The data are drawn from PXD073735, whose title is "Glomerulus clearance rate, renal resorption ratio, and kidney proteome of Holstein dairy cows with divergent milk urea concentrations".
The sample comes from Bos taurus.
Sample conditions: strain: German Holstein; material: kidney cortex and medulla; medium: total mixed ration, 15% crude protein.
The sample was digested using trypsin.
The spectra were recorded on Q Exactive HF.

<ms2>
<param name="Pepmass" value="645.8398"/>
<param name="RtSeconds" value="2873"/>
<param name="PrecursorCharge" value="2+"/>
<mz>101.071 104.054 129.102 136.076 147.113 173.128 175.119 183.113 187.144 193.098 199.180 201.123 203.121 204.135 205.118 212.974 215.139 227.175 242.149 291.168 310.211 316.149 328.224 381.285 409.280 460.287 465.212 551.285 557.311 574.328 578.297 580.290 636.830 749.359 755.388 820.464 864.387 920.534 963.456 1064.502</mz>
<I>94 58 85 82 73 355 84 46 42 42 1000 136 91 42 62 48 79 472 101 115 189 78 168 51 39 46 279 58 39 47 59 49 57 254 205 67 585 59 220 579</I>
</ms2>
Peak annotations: 147.113 -> y1, 204.135 -> y2, 291.168 -> y3, 465.212 -> y4, 578.297 -> y5, 749.359 -> y7, 864.387 -> y8, 963.456 -> y9, 1064.502 -> y10, 227.175 -> b2, 328.224 -> b3, 129.102 -> y1-H2O, 580.290 -> y11-H2O²⁺, 310.211 -> b3-H2O, 409.280 -> b4-H2O, 199.180 -> a2, 636.830 -> parent-H2O²⁺, 173.128 -> internal TV-CO, 183.113 -> internal TV-H2O, 187.144 -> internal IT-CO, 201.123 -> internal TV, 215.139 -> internal IT, 316.149 -> internal TVD
Candidate sequences: {"LITVDGNIC(pam)SGK": 0.99}
Modifications: propionamide on C9; Calculated mass: 1289.6649 Da; Matched intensity: 80%; Organism: Bos taurus; Neutral mass: 1289.665 Da; Stretches of unproven order: G6-N7